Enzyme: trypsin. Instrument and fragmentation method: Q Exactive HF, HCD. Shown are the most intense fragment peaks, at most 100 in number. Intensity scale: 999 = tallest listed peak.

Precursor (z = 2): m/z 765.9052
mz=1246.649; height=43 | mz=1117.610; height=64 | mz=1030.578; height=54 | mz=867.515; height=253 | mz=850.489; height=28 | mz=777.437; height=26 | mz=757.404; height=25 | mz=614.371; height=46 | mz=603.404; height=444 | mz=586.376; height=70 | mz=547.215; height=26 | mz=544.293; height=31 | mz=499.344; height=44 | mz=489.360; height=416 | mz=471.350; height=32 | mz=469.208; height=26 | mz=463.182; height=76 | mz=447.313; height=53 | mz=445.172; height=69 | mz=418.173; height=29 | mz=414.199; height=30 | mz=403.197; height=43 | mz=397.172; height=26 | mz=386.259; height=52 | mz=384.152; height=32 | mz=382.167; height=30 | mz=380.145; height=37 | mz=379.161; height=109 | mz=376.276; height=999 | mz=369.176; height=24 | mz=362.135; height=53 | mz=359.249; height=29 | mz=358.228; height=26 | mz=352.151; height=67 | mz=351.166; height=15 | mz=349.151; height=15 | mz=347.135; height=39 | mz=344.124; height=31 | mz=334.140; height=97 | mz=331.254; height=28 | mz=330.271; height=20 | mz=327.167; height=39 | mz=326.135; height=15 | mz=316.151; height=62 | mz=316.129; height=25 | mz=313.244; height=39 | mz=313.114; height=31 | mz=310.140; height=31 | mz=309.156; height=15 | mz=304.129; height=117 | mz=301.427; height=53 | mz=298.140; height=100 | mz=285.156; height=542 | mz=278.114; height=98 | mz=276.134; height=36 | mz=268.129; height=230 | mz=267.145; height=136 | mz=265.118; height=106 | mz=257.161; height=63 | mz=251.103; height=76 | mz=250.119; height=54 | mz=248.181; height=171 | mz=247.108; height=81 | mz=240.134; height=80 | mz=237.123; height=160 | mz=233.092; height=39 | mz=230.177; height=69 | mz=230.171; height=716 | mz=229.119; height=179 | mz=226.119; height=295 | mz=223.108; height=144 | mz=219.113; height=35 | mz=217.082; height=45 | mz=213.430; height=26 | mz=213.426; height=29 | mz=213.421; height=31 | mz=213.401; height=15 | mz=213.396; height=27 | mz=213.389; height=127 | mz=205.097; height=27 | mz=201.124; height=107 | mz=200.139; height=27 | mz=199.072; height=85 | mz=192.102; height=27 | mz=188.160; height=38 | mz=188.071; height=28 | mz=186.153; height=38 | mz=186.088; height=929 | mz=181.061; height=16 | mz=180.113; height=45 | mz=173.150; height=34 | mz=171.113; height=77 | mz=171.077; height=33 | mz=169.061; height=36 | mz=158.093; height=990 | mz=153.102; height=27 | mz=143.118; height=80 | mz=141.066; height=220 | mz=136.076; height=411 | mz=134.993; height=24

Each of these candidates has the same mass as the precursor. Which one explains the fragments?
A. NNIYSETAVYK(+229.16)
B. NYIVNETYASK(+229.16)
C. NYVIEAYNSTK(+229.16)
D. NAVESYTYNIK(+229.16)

Best fit: D

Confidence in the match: 0.99
Peak assignments:
136.076: Y immonium
143.118: AV-CO internal
158.093: a2
169.061: b2-NH3
171.113: AV internal
186.088: b2
199.072: ES-H2O internal
201.124: VE-CO internal
217.082: ES internal
223.108: SY-CO internal
229.119: VE internal
230.171: intact tag
233.092: SY-H2O internal
237.123: YT-CO internal
247.108: YT-H2O internal
250.119: YN-CO internal
251.103: SY internal
257.161: a3
265.118: YT internal
267.145: b3-H2O
268.129: b3-NH3
278.114: YN internal
285.156: b3
298.140: VES-H2O internal
316.151: VES internal
334.140: SYT-H2O internal
352.151: SYT internal
359.249: y1-NH3
362.135: ESY-H2O internal
376.276: y1
379.161: TYN internal
380.145: ESY internal
397.172: b4-NH3
414.199: b4
471.350: y2-H2O
489.360: y2
586.376: y3-NH3
603.404: y3
850.489: y5-NH3
867.515: y5
1030.578: y6
1117.610: y7
1246.649: y8